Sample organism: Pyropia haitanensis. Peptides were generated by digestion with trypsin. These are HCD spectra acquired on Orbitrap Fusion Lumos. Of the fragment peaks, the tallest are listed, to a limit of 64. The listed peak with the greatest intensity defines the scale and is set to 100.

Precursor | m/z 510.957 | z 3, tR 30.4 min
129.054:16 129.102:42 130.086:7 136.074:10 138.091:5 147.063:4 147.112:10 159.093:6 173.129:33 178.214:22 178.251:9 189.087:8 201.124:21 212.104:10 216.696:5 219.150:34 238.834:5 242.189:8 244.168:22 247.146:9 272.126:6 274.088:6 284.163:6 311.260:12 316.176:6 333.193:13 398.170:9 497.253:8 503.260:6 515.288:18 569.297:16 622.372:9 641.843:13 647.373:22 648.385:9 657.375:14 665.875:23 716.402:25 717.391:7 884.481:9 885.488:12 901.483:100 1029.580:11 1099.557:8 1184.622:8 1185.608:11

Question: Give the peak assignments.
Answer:
- 147.11: y1
- 333.19: y2
- 901.48: y7
- 1029.58: y8
- 515.29: y8(2+)
- 665.88: y11(2+)
- 716.40: y12(2+)
- 201.12: b2
- 129.10: y1-H2O
- 130.09: y1-NH3
- 173.13: a2
- 569.30: int(PLTQE)
- 159.09: imm. W

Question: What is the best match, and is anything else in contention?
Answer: VTSTLKPLTQEWK (0.99)

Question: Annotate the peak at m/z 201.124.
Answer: That's b2 at m/z 201.124, in other words the first 2 residues (VT), charge 1+.

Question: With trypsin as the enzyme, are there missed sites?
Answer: The peptide contains none.

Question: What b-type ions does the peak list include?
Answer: b2.

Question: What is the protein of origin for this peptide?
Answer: Uncharacterized protein (I4F81_001470, A0ACC3BLM8, Pyropia yezoensis), residues 602 to 614.